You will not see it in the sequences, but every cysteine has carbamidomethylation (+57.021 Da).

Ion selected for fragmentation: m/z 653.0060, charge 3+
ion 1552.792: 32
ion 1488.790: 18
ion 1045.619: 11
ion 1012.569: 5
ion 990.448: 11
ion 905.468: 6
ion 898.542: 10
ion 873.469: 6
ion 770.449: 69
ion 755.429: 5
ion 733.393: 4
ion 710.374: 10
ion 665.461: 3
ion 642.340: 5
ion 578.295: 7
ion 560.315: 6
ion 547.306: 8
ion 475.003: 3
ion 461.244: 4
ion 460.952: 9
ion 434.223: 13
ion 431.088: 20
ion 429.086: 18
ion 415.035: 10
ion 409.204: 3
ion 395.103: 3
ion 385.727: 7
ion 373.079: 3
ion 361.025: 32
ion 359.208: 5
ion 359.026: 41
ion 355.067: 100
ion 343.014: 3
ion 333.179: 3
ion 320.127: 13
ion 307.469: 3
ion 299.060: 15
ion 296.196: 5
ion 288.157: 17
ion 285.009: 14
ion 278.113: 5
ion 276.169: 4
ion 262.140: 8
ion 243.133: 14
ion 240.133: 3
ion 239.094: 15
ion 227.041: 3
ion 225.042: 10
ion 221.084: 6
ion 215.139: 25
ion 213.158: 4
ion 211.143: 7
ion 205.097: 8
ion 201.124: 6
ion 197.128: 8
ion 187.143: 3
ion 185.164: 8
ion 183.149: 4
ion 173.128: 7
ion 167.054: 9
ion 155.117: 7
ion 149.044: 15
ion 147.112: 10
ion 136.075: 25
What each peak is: 461.244: y4; 560.315: y5; 770.449: y7; 385.727: y7^2+; 898.542: y8; 1045.619: y9; 733.393: y12^2+; 1552.792: y13; 905.468: y16^2+; 205.097: b2; 1488.790: y13-64; 873.469: y16-64^2+; 395.103: int SCM(ox)
Ranked matches: {"FGTVSCM(ox)IFKPLVQTGR": "firm"}
Modifications: oxidation on M7; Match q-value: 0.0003; Protein: ATP-dependent exonuclease (SAMN05444388_10984, A0A1M5S170); Position in protein: 190-206; Residues whose order the peaks leave open: T3-V4, C6-I8, P11-L12, Q14-R17

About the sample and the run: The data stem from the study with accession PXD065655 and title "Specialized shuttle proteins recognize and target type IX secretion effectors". Organism(s): Flavobacterium johnsoniae. Conditions of this sample: strain: CJ1827 (streptomycin-resistant derivative of ATCC 17061); material: cell lysate; medium: Casitone Yeast Extract (CYE); extract: anti-GFP co-immunoprecipitation after DSSO cross-linking. For digestion, trypsin was used. What were the spectra measured on? Q Exactive Plus. Peaks come from MaxQuant's processed lists, in which most multiply charged fragments are given as 1+.